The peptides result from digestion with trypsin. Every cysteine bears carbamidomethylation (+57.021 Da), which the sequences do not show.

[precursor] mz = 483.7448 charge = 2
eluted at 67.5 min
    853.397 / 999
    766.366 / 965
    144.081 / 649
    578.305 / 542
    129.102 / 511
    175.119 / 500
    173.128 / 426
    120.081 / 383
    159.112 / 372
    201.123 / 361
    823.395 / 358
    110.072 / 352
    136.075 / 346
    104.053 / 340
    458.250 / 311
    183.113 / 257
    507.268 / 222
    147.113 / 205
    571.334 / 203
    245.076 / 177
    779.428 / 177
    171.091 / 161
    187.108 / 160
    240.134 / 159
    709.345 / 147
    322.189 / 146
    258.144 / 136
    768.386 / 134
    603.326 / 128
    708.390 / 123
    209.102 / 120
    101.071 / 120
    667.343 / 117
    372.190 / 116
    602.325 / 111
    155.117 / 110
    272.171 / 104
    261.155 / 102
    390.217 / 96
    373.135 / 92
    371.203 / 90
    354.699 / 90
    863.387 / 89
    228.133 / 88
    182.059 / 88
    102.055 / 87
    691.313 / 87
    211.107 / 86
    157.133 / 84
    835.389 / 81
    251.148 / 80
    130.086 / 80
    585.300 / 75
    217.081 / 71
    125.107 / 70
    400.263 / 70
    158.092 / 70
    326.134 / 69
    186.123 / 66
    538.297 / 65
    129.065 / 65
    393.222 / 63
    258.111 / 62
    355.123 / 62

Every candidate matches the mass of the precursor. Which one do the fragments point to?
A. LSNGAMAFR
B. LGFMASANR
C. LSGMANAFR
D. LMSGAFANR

Answer: C (LSGMANAFR). Matched b and y ions: 7 for A, 2 for B, 10 for C and 4 for D.

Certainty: firm, 99%
Labelled peaks: {"853.40": "y8", "766.37": "y7", "578.31": "y5", "175.12": "y1", "173.13": "a2", "120.08": "F immonium", "201.12": "b2", "104.05": "M immonium", "183.11": "b2-18", "507.27": "y4", "240.13": "b3-18", "709.35": "y6", "322.19": "y2", "258.14": "b3", "835.39": "y8-18", "158.09": "y1-17", "393.22": "y3"}